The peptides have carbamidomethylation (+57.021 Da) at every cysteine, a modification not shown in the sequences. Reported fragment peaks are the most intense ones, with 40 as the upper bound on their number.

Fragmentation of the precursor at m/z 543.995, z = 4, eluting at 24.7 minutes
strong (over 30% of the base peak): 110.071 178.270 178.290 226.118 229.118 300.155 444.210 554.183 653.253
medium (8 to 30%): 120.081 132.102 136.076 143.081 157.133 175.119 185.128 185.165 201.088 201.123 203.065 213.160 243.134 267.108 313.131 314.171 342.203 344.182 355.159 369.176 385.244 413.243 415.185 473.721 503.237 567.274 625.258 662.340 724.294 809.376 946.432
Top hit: DDEHGVASMVSVHVEHPQEA
Chance of being right: 0.90
Modifications: none
Elemental formula: C90H137N27O34S
Monoisotopic mass: 2171.9542 Da
Source protein: Latent-transforming growth factor beta-binding protein 4 (LTBP4, Q8N2S1)
Taxon: Homo sapiens
Cleavage: one end was not made by the enzyme
Stretches of unproven order: D1-G5, S8-V12, V14-H16, P17-A20
Marked peaks: 444.210 [y4], 809.376 [y7 +VEH], 946.432 [y8 +H], 473.721 [y8^2], 554.183 [b5], 653.253 [b6 +V], 724.294 [b7 +A], 201.088 [y2-18], 203.065 [a2], 625.258 [a6], 355.159 [int. PQE], 503.237 [int. HVEH], 110.071 [Imm-H]

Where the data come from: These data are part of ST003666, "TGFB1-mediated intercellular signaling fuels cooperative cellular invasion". The material is from Homo sapiens. The sample: material: conditioned medium; strain: follower subpopulation. The protease used was trypsin. Fragmentation: HCD; instrument: Thermo Orbitrap Fusion Lumos Tribrid.